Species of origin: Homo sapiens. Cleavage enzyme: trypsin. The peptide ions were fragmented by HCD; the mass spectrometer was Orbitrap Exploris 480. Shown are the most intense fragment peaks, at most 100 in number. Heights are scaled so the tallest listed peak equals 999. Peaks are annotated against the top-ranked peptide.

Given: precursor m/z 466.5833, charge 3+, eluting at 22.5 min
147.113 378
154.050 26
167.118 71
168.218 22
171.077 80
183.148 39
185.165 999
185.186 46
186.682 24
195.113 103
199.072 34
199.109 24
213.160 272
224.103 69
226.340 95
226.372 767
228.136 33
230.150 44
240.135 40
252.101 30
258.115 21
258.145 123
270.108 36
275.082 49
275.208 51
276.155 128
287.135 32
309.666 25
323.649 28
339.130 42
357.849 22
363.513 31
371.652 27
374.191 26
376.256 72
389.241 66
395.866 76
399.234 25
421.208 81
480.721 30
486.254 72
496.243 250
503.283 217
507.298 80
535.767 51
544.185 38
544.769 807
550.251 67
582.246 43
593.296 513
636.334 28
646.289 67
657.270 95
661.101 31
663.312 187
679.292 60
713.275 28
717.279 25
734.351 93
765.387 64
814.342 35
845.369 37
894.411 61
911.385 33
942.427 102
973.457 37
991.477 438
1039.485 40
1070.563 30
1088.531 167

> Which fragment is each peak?
y1 +K = 147.113, y2 +K = 275.208, y3 +T = 376.256, y4 +M = 507.298, y5 +E = 636.334, y6 +E = 765.387, y8 +PE = 991.477, y8++ = 496.243, y9 +P = 1088.531, y9++ = 544.769, y9+++ = 363.513, y10++ +P = 593.296, y10+++ = 395.866, b2 +VL = 213.160, y5-H2O++ = 309.666, y6-H2O++ = 374.191, y9-H2O++ = 535.767, a2 = 185.165, internal PP-CO = 167.118, internal PP = 195.113, internal TK = 230.150, internal PPPE = 421.208, internal PPPEE = 550.251, internal PPPEEE = 679.292, internal PEEEMT = 717.279

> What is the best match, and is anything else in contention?
VLPPPEEEMTKK
Confidence: 0.99